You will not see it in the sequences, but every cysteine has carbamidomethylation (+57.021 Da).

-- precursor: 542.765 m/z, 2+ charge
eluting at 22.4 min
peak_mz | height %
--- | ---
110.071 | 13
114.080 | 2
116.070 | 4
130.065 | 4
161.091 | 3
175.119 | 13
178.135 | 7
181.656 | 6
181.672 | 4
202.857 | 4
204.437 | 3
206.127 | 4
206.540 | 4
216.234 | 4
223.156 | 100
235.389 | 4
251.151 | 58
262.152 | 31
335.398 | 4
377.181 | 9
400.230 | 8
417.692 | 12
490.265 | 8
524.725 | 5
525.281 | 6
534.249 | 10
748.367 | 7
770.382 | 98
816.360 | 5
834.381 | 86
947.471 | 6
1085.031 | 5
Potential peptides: {"HIPM[Oxidation]TNAER": 0.90}
Mods: oxidation on M4; Formula: C44H73N15O15S; Calculated monoisotopic mass: 1083.5131 Da; Explained intensity: 75%; Backbone bonds with an ion: 3 of 8; Organism: Mycobacterium tuberculosis
Peak assignments:
175.119 → y1
834.381 → y7
417.692 → y7(2+)
947.471 → y8
251.151 → b2
770.382 → y7-CH4SO
816.360 → y7-H2O
223.156 → a2
534.249 → precursor-NH3(2+)
110.071 → imm. H

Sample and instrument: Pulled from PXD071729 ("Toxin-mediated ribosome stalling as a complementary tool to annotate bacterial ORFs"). Sample source (organism): Mycobacterium tuberculosis H37Rv. Cleaved with trypsin. MS instrument: Orbitrap Eclipse.